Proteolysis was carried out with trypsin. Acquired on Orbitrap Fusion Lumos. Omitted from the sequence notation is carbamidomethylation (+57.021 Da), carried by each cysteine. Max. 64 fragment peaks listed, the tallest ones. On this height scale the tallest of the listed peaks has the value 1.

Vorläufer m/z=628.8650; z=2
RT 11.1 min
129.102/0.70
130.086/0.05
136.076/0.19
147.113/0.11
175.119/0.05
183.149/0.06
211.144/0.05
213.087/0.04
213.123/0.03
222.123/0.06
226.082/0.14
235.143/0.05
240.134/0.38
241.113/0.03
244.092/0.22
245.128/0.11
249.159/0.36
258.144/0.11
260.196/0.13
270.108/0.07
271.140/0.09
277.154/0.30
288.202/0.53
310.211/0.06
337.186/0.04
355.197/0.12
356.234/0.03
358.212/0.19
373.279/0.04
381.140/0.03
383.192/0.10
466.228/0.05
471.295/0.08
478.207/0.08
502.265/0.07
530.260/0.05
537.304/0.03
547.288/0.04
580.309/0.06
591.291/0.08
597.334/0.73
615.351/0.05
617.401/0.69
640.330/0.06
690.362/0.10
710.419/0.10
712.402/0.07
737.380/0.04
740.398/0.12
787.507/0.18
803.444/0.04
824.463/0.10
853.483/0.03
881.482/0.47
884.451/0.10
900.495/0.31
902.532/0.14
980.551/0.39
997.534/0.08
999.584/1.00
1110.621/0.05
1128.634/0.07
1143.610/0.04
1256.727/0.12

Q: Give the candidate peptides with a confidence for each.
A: KEPDGIPFILK
Chance of being right: 99%

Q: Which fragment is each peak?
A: 147.113 is y1, 260.196 is y2, 373.279 is y3, 617.401 is y5, 787.507 is y7, 902.532 is y8, 999.584 is y9, 1128.634 is y10, 258.144 is b2, 355.197 is b3, 640.330 is b6, 737.380 is b7, 884.451 is b8, 997.534 is b9, 1110.621 is b10, 129.102 is y1-H2O, 130.086 is y1-NH3, 240.134 is b2-H2O, 337.186 is b3-H2O, 1256.727 is precursor, 270.108 is internal-PDG, 358.212 is internal-IPF, 383.192 is internal-PDGI, 471.295 is internal-IPFI